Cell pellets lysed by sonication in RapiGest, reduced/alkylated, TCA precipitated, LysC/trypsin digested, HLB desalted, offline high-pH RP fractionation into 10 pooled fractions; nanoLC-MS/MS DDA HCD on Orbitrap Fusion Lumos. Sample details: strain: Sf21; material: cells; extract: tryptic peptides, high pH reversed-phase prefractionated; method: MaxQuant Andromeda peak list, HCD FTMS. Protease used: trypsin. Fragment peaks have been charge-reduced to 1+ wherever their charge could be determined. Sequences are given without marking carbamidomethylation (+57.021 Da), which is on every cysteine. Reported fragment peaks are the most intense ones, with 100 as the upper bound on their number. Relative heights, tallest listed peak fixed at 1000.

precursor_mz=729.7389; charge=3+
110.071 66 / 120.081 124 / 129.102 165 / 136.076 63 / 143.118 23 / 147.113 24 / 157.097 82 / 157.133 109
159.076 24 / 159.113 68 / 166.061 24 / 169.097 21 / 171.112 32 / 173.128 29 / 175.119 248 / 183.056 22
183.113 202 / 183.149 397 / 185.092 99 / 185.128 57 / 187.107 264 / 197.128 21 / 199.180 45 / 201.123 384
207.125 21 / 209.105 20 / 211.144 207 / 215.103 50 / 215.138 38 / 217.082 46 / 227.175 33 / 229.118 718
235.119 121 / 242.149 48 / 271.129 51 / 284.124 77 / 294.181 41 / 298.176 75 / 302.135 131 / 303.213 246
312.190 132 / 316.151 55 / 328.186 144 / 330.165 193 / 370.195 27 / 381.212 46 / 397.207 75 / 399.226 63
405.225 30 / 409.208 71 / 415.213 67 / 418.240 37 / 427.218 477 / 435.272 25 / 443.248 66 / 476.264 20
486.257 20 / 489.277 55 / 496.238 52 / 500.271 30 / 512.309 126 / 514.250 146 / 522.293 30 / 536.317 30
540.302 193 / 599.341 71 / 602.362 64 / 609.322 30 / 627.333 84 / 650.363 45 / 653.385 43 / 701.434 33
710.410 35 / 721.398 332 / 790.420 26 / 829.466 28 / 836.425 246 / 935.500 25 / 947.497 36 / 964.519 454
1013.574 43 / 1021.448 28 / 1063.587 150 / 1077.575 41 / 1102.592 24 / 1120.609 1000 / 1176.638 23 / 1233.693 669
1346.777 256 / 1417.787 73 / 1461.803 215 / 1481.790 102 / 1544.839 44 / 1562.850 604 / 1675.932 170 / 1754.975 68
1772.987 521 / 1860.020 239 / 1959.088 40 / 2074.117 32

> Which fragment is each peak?
* 120.081 = F immonium
* 129.102 = internal GV-CO
* 143.118 = internal IG-CO
* 157.097 = internal GV
* 159.113 = internal VS-CO
* 169.097 = internal VS-H2O
* 171.112 = internal IG
* 175.119 = y1
* 183.149 = internal PI-CO
* 185.092 = internal SP
* 187.107 = internal VS
* 197.128 = internal IT-H2O
* 199.180 = internal II-CO
* 201.123 = a2
* 211.144 = internal PI
* 215.103 = internal DV
* 215.138 = internal IT
* 217.082 = internal TD
* 227.175 = internal II
* 229.118 = b2
* 284.124 = internal DVS-H2O
* 294.181 = internal PIT-H2O
* 298.176 = internal SPI
* 302.135 = internal DVS
* 312.190 = internal PIT
* 328.186 = b3
* 330.165 = internal ITD
* 397.207 = b4-H2O
* 399.226 = internal SPIT
* 415.213 = b4
* 418.240 = y3-NH3
* 427.218 = internal PITD
* 435.272 = y3
* 443.248 = internal ITDI
* 536.317 = y4
* 540.302 = internal PITDI
* 650.363 = y5
* 653.385 = internal PITDII
* 721.398 = y6
* 829.466 = y15-H2O^2+
* 836.425 = y7
* 947.497 = y8-NH3
* 964.519 = y8
* 1063.587 = y9
* 1102.592 = y10-H2O
* 1120.609 = y10
* 1233.693 = y11
* 1346.777 = y12
* 1461.803 = y13
* 1544.839 = y14-H2O
* 1562.850 = y14
* 1675.932 = y15
* 1754.975 = y16-H2O
* 1772.987 = y16
* 1860.020 = y17
* 1959.088 = y18
* 2074.117 = y19

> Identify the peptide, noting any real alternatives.
* LDVSPITDIIGVKDANTFIR, probability 99%

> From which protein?
Electron transfer flavoprotein subunit alpha (LOC118277287, A0A9R0EQC3, Spodoptera frugiperda), residues 126 to 145 (other genes whose proteins hold it: 1).

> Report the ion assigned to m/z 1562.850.
For m/z 1562.850, the assignment is y14: the last 14 residues (TDIIGVKDANTFIR), charge 1+.

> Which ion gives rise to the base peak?
That peak, m/z 1120.609, is y10: the last 10 residues (GVKDANTFIR), charge 1+.

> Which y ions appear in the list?
y1, y3, y4, y5, y6, y7, y8, y9, y10, y11, y12, y13, y14, y15, y16, y17, y18 and y19.